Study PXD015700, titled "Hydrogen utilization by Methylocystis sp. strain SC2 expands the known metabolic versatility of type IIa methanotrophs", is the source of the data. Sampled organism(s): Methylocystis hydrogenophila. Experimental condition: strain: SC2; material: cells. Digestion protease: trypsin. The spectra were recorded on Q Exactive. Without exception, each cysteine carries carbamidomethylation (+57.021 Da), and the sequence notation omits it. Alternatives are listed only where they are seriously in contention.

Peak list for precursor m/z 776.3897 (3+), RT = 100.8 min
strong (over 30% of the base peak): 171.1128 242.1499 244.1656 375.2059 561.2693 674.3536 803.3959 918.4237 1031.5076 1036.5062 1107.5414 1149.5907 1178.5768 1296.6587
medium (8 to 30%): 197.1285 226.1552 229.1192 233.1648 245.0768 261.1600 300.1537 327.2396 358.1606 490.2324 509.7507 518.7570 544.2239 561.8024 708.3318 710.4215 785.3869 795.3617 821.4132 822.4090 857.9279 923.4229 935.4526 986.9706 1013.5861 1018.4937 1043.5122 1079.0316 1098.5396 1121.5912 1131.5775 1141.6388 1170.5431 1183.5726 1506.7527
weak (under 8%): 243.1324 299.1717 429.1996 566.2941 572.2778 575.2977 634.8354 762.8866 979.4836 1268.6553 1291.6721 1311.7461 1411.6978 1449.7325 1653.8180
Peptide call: IGALEEAHGGTLFLDEIADMPK (high)
Modified residues: none | Molecular formula: C103H163N25O34S | Monoisotopic mass: 2326.1515 Da | Precursor error: -1.8 ppm | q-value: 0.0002 | Observed mass: 2326.147 Da | Order not fixed by the main ion series: P21-K22
Peak assignments:
* 171.1128 = b2
* 226.1552 = y2-H2O
* 229.1192 = internal LD
* 233.1648 = internal LF-CO
* 242.1499 = b3
* 243.1324 = internal LE
* 244.1656 = y2
* 245.0768 = internal DE
* 261.1600 = internal LF
* 300.1537 = internal IAD
* 358.1606 = internal LDE
* 375.2059 = y3
* 429.1996 = internal DEIA
* 490.2324 = y4
* 509.7507 = b11-H2O^2
* 518.7570 = b11^2
* 561.2693 = y5
* 566.2941 = b12-H2O^2
* 575.2977 = b12^2
* 674.3536 = y6
* 762.8866 = b15^2
* 785.3869 = y7-H2O
* 803.3959 = y7
* 821.4132 = b8
* 822.4090 = y15^2
* 857.9279 = y16^2
* 918.4237 = y8
* 935.4526 = b10
* 986.9706 = y18^2
* 1018.4937 = b11-H2O
* 1031.5076 = y9
* 1036.5062 = b11
* 1043.5122 = y19^2
* 1079.0316 = y20^2
* 1098.5396 = y21-H2O^2
* 1107.5414 = y21^2
* 1121.5912 = a12
* 1131.5775 = b12-H2O
* 1149.5907 = b12
* 1178.5768 = y10
* 1268.6553 = a13
* 1291.6721 = y11
* 1296.6587 = b13
* 1449.7325 = y13
* 1506.7527 = y14
* 1653.8180 = b16
Another precursor seems to contribute: IQGIGAGFVPPILDR, charge 2, m/z 776.95; its peaks: b3 299.1717, y6 710.4215, y11 1141.6388, y13 1311.7461